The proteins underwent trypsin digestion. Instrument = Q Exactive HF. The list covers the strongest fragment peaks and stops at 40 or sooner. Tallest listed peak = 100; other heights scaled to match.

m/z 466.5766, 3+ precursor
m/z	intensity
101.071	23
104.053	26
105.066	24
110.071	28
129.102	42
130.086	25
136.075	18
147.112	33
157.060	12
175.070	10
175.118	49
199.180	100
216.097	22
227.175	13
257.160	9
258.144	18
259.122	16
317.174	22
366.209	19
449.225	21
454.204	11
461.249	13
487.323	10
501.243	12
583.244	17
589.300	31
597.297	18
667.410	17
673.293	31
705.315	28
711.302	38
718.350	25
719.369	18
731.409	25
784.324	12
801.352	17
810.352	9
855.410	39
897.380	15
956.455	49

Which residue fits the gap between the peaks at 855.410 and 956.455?
Between the peaks lies a gap of 101.045, matching threonine (T), for which the residue mass is 101.048.

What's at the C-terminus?
The residue is lysine (K).

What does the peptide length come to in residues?
11 amino acid residues.

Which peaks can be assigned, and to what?
- 101.071: immonium Q
- 110.071: immonium H
- 129.102: y1-H2O
- 130.086: y1-NH3
- 147.112: y1
- 199.180: a2
- 227.175: b2
- 257.160: y2-H2O
- 258.144: y2-NH3
- 454.204: int SQTH
- 461.249: y3
- 718.350: y5
- 855.410: y6
- 956.455: y7

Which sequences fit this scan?
IISQTHEQWQK
Confidence: 99%
Other contenders: none

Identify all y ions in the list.
y1, y3, y5, y6 and y7.